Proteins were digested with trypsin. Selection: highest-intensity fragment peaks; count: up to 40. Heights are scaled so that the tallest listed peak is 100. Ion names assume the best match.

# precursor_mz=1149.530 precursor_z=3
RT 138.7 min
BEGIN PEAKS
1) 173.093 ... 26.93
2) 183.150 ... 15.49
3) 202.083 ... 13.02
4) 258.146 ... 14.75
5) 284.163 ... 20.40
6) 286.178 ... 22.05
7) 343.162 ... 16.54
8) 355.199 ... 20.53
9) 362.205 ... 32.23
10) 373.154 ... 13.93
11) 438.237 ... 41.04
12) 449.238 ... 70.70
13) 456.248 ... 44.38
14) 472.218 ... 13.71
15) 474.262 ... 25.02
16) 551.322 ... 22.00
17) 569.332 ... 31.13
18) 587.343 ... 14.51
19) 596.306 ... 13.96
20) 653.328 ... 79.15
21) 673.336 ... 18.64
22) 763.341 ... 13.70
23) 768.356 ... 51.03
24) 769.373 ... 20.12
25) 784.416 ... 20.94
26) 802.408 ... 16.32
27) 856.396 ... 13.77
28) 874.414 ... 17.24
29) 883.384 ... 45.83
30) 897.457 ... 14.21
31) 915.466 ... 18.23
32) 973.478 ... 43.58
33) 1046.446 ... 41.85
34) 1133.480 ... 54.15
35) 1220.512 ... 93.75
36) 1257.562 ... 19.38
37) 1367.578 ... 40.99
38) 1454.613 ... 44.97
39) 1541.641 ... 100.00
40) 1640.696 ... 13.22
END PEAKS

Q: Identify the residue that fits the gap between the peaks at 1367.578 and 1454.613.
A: Taking the difference yields 87.035, in agreement with serine (S), residue mass 87.032.

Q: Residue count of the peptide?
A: Its length is 33 residues.

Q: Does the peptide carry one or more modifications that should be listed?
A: Nope.

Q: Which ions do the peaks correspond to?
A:
362.205	y3
449.238	y4
596.306	y5
653.328	y6
768.356	y7
883.384	y8
1046.446	y9
1133.480	y10
1220.512	y11
1367.578	y12
1454.613	y13
1541.641	y14
1257.562	y24^2
173.093	b2
286.178	b3
474.262	b5
587.343	b6
258.146	y2-NH3
355.199	b4-H2O
456.248	b5-H2O
569.332	b6-H2O
915.466	b9-H2O
202.083	internal NS

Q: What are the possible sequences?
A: TAISTIQSMPLSGFGNSNVSSFSSYDDGFSSQK - firm